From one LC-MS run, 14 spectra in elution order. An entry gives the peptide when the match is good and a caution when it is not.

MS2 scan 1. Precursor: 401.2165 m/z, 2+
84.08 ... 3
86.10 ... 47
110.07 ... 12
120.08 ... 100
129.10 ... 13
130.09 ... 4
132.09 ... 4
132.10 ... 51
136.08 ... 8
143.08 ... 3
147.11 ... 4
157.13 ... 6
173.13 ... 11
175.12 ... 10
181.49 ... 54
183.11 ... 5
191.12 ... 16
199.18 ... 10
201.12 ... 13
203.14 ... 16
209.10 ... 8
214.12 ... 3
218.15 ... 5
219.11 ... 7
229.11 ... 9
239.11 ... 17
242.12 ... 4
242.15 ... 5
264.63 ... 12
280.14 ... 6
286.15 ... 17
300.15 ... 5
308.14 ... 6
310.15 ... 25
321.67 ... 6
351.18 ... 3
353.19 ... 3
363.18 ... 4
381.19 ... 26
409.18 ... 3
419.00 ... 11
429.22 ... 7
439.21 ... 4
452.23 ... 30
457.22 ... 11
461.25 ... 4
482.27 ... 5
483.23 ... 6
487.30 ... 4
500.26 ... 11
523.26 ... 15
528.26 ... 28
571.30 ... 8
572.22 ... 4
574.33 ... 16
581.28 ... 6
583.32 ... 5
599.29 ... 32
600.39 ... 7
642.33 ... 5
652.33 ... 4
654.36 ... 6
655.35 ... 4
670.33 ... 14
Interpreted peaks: 120.08 is immonium F; 132.10 is y1; 86.10 is immonium L/I; 599.29 is b6; 528.26 is b5; 381.19 is internal ATHA; 310.15 is internal ATH; 239.11 is internal TH; 191.12 is a2; 203.14 is y2; 670.33 is b7; 110.07 is immonium H; 264.63 is b5(2+); 500.26 is a5; 457.22 is b4; 229.11 is b4(2+); 571.30 is a6; 209.10 is internal HA; 219.11 is b2; 429.22 is a4; 654.36 is y7; 581.28 is b6-H2O; 280.14 is internal HAA; 583.32 is y6; 300.15 is b6(2+); 642.33 is a7; 439.21 is b4-H2O; 214.12 is internal AAA; 143.08 is internal AA; 351.18 is internal HAAA
Best match: FATHAAAL, probability 99%
Monoisotopic mass: 800.4181 Da; Bond coverage: 6 of 7; Observed mass: 800.418 Da

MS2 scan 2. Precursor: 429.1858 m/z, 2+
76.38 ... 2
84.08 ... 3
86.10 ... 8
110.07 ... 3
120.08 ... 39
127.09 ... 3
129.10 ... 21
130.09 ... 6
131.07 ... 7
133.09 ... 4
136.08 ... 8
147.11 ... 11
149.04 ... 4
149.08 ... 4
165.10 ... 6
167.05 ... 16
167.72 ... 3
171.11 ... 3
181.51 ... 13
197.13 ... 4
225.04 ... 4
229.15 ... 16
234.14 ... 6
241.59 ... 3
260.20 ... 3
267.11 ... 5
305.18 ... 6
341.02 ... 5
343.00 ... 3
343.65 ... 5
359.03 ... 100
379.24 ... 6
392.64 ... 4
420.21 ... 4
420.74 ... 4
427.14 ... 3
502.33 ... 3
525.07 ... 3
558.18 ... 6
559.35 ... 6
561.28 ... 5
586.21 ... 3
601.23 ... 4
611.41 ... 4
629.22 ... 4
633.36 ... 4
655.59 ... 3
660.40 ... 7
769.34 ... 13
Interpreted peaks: no ion series assigned
Best match: none found
Observed mass: 856.357 Da

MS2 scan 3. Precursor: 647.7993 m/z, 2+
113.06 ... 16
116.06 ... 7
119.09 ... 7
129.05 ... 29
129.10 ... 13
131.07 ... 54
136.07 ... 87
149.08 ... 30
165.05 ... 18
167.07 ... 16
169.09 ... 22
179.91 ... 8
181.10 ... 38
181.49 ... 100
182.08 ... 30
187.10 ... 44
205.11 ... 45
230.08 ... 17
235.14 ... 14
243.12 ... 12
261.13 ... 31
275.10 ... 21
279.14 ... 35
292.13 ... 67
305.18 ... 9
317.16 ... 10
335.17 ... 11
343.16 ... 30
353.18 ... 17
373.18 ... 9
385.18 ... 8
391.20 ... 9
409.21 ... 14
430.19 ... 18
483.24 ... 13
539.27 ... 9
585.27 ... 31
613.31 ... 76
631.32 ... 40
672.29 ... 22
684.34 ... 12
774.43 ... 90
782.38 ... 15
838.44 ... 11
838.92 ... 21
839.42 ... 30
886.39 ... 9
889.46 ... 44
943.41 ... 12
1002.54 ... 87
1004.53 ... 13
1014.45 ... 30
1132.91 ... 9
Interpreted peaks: 136.07 is immonium Y; 1014.45 is b11; 343.16 is b3; 182.08 is y1; 430.19 is b4; 230.08 is b2; 943.41 is b10
Best match: NDLSPASSGNAVY, probability 85%
Monoisotopic mass: 1293.5837 Da; Bond coverage: 6 of 12; Observed mass: 1293.584 Da

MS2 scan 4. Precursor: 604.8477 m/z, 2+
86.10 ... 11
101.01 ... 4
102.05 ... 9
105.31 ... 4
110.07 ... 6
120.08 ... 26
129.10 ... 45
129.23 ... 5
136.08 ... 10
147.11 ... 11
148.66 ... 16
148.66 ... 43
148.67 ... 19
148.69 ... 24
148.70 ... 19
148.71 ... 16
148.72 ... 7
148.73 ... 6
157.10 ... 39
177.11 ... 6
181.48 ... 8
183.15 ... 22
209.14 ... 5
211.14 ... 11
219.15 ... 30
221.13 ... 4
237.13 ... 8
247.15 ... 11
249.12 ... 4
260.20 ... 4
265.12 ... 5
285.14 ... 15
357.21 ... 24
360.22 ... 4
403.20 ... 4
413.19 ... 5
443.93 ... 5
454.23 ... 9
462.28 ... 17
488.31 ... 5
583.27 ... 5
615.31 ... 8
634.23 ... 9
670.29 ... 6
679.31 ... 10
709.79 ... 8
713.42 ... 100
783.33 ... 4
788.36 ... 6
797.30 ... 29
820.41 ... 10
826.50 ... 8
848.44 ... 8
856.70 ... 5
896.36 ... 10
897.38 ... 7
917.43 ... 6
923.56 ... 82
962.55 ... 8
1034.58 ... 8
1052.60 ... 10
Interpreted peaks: 713.42 is y6; 923.56 is y8; 129.10 is a2; 157.10 is b2; 357.21 is y6(2+); 183.15 is internal PL-CO; 462.28 is y8(2+); 211.14 is internal PL; 147.11 is y1; 86.10 is immonium L/I; 1052.60 is y9; 102.05 is immonium E; 454.23 is internal PQEV; 1034.58 is y9-H2O; 826.50 is y7; 488.31 is y4; 260.20 is y2
Best match: GVEPLPQEVLK, probability 99%
Monoisotopic mass: 1207.6812 Da; Bond coverage: 7 of 10; Observed mass: 1207.681 Da

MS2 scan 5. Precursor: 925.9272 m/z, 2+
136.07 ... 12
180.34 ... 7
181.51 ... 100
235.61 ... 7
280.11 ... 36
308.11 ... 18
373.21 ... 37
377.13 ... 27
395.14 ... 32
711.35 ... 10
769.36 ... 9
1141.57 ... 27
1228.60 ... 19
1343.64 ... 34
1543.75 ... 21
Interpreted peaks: 373.21 is y3; 280.11 is a2; 1343.64 is y12; 395.14 is b3; 377.13 is b3-H2O; 1141.57 is y10; 1543.75 is y14; 1228.60 is y11; 308.11 is b2
Best match: C(+57.02)FSIDSPDSLENIPEK, probability 90%
Monoisotopic mass: 1849.8404 Da; Bond coverage: 6 of 15; Observed mass: 1849.840 Da

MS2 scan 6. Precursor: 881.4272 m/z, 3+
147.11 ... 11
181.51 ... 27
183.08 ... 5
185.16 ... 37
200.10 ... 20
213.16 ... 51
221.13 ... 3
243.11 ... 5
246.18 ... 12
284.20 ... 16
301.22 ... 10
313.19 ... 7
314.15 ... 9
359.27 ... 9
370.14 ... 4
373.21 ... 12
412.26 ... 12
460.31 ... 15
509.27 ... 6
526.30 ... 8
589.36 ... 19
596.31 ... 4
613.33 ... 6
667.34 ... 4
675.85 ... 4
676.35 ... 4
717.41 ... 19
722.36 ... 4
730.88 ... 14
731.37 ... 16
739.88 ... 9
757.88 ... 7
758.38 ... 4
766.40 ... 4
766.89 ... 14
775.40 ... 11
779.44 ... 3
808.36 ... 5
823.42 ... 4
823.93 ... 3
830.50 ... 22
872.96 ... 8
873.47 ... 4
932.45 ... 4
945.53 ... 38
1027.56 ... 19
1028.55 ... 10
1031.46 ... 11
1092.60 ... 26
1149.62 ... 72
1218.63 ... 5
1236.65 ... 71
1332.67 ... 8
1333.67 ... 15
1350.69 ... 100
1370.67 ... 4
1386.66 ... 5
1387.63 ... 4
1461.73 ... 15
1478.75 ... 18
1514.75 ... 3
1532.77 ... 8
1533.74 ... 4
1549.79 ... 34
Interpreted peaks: 1027.56 is b9; 373.21 is y3; 147.11 is y1; 1031.46 is y9; 808.36 is y14(2+); 1370.67 is b12; 1387.63 is y12; 221.13 is a2
Best match: TFPRPVTVEPMDQLDDEEGLPEK, probability 55%
Observed mass: 2641.260 Da

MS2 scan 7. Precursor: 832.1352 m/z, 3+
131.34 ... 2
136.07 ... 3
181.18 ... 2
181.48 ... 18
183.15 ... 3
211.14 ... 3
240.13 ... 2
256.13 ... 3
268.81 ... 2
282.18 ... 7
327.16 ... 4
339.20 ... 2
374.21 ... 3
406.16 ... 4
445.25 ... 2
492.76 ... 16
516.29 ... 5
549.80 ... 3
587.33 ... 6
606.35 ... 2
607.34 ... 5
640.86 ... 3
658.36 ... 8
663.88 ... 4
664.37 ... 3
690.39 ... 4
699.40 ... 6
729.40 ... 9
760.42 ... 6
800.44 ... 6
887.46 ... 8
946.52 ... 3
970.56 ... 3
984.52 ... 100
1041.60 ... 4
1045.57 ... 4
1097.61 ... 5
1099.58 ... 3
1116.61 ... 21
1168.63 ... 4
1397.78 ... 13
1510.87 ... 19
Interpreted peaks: no ion series assigned
Best match: no peptide assigned
Observed mass: 2493.384 Da

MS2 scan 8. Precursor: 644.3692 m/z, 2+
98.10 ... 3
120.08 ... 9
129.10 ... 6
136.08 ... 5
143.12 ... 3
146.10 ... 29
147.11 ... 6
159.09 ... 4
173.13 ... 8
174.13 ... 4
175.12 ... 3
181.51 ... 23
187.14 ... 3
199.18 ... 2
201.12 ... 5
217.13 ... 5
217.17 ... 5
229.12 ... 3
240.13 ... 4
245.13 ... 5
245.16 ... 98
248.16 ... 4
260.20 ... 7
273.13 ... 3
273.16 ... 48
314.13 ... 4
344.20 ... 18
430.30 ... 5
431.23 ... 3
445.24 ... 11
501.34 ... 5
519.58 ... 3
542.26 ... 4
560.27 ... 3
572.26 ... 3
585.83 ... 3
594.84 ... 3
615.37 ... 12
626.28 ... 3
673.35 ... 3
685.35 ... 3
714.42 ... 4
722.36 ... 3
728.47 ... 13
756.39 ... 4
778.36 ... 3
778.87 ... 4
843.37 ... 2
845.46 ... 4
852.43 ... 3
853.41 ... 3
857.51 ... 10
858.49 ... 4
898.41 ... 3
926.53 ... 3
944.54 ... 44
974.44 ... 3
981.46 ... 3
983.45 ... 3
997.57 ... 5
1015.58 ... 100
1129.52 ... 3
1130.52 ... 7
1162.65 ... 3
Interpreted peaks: 1015.58 is y10; 245.16 is a2; 273.16 is b2; 944.54 is y9; 344.20 is b3; 728.47 is y7; 857.51 is y8; 120.08 is immonium F; 260.20 is y2; 129.10 is y1-H2O; 147.11 is y1; 430.30 is y4; 501.34 is y5; 997.57 is y10-H2O; 542.26 is b5-H2O; 98.10 is a1; 673.35 is b6; 1162.65 is y11; 560.27 is b5; 926.53 is y9-H2O; 431.23 is b4
Best match: (+26.02)-VFASELNAGIIK, probability 80%
Observed mass: 1286.724 Da

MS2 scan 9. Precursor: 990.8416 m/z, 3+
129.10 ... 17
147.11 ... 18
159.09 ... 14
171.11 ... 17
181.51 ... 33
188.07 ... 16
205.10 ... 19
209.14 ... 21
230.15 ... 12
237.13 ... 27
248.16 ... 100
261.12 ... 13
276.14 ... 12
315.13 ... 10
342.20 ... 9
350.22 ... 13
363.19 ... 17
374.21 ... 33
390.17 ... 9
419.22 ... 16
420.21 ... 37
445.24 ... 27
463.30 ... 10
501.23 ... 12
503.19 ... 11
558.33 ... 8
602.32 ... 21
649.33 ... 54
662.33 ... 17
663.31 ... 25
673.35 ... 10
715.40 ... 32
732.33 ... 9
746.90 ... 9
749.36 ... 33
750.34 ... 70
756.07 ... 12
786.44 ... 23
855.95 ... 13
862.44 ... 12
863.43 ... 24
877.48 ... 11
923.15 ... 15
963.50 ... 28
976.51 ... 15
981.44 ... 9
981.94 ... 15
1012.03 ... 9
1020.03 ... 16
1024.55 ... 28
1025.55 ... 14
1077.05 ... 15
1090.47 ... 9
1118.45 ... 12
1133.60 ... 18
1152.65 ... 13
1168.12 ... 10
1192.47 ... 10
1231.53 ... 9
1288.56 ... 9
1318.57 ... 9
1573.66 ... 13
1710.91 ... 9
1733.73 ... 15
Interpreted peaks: 1024.55 is b9; 963.50 is b17(2+); 237.13 is b2; 209.14 is a2; 205.10 is y1; 1133.60 is b20(2+); 1020.03 is b18(2+); 1077.05 is b19(2+); 159.09 is immonium W; 1152.65 is b10; 350.22 is b3; 855.95 is b15(2+); 276.14 is y2; 877.48 is b8; 1168.12 is b21-H2O(2+); 315.13 is internal ENA; 463.30 is b4; 1710.91 is b15; 746.90 is b13(2+)
Best match: HVILGTQQFKPNEFASQINLSVENAW, probability 99%
Monoisotopic mass: 2969.5036 Da; Bond coverage: 14 of 25; Observed mass: 2969.503 Da

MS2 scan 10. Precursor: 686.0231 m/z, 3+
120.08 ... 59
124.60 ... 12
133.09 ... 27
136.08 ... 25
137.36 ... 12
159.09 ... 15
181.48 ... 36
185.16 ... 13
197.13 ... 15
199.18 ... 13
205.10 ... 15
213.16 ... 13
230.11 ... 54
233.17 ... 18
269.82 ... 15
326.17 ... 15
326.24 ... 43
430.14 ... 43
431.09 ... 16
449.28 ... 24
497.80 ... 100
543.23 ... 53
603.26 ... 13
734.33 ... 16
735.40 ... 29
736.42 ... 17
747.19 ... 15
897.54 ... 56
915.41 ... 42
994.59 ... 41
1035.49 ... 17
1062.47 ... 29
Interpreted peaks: 497.80 is y9(2+); 120.08 is immonium F; 897.54 is y8; 915.41 is b7; 994.59 is y9; 1062.47 is b8; 136.08 is immonium Y; 449.28 is y8(2+); 734.33 is b6-H2O; 159.09 is immonium W
Best match: AEHWLDYFPPLAIQDLK, probability 60%
Observed mass: 2055.047 Da

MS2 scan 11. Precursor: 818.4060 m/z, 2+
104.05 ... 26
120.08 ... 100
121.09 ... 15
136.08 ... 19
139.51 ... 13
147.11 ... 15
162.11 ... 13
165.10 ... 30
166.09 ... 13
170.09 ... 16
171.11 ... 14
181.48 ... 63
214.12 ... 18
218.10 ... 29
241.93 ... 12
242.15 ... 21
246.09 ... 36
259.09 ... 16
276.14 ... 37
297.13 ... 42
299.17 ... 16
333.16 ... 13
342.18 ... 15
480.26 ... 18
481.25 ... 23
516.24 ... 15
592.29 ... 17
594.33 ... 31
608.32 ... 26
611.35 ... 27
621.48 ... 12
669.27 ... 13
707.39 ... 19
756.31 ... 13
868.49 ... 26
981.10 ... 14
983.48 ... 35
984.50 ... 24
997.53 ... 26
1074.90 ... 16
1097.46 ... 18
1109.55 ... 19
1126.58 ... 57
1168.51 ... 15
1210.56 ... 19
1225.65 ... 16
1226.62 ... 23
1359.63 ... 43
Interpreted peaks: 120.08 is immonium F; 1126.58 is b11; 297.13 is y2; 594.33 is b6-NH3; 611.35 is b6; 868.49 is b9; 997.53 is b10; 104.05 is immonium M; 481.25 is b5-NH3; 1109.55 is b11-NH3; 480.26 is b5-H2O; 1225.65 is b12; 121.09 is immonium F M+1; 342.18 is internal NNI; 171.11 is b2; 166.09 is y1
Best match: LGVNNISGIEEVNMF, probability 99%
Monoisotopic mass: 1634.7974 Da; Bond coverage: 8 of 14; Observed mass: 1634.797 Da

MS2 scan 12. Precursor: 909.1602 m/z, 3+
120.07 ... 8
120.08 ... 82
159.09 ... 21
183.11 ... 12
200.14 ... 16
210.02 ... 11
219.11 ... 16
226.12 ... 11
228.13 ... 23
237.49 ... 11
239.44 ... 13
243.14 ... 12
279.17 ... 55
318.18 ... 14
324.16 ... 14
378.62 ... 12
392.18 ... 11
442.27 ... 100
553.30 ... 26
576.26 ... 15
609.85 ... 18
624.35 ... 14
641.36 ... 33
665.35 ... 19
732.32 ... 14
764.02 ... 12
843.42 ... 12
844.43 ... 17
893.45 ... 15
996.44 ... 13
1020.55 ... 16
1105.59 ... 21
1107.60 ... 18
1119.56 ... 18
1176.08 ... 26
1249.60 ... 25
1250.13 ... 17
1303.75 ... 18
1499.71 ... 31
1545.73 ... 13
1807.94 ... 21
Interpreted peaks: 442.27 is b5; 120.08 is immonium F; 279.17 is y2; 641.36 is b7; 553.30 is b6-NH3; 228.13 is b3; 1105.59 is b12; 219.11 is internal FA; 200.14 is a3; 226.12 is internal APG
Best match: LGGLTQAPGNPVLAVQINQDKNFAFL, probability 60%
Observed mass: 2724.459 Da

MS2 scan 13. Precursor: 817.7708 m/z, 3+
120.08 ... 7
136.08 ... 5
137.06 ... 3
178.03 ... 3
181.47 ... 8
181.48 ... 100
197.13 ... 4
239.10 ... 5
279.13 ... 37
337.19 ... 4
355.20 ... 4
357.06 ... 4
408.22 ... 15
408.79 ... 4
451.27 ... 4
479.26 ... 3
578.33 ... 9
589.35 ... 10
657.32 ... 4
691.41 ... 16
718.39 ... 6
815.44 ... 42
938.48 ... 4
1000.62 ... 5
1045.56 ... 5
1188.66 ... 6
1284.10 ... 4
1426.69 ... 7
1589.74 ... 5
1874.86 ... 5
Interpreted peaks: 279.13 is y2; 691.41 is b6; 578.33 is b5; 1188.66 is b11; 136.08 is immonium Y; 1000.62 is b9; 451.27 is b8(2+); 479.26 is b4
Best match: LHDLVLPLVMGVQQGEVLGSSPY, probability 90%
Monoisotopic mass: 2450.2879 Da; Bond coverage: 7 of 22; Observed mass: 2450.291 Da

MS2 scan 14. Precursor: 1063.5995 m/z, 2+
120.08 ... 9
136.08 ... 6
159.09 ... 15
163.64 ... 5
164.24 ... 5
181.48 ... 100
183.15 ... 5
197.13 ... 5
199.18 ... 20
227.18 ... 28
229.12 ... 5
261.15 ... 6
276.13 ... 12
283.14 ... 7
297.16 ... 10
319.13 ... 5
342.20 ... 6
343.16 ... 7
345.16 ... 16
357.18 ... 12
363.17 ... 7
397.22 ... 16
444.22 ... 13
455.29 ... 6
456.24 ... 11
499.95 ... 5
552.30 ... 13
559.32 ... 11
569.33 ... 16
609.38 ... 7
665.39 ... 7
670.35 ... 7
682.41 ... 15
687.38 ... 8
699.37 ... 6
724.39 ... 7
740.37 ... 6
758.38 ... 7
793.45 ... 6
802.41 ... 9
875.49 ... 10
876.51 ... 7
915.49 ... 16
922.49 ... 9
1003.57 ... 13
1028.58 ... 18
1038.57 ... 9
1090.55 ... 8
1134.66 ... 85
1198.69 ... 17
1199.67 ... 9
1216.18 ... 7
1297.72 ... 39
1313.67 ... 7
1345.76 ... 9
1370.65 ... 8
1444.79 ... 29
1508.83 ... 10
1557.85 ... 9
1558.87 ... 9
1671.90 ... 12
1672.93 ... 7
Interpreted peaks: 1134.66 is y10; 1297.72 is y11; 1444.79 is y12; 227.18 is b2; 199.18 is a2; 569.33 is b5; 397.22 is y3; 682.41 is b6; 552.30 is b5-NH3; 357.18 is internal ENL; 1671.90 is y14; 559.32 is y10-NH3(2+); 456.24 is internal IVEN; 1557.85 is y13; 120.08 is immonium F; 724.39 is y6; 609.38 is y5; 665.39 is b6-NH3; 343.16 is internal VEN; 136.08 is immonium Y; 342.20 is internal IVE; 455.29 is b4; 229.12 is internal VE; 197.13 is internal PV
Best match: IIVENLFYPVTLDVLHQI, probability 99%
Monoisotopic mass: 2125.1823 Da; Bond coverage: 9 of 17; Observed mass: 2125.184 Da

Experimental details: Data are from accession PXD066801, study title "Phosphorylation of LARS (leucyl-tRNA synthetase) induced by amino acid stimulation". Biological source: Homo sapiens. HEK293T cells transfected with FLAG-LARS; RIPA lysis, anti-FLAG resin pull-down, SDS-PAGE, in-gel trypsin digestion of LARS band, graphite desalting; label-free LC-MS/MS on Orbitrap Eclipse. Recorded for this sample: strain: HEK293T; material: cells; genotype: overexpression of FLAG-tagged LARS; extract: anti-FLAG affinity purification, in-gel digest of LARS band. Proteins were digested with trypsin. Instrument for these spectra: Orbitrap Eclipse.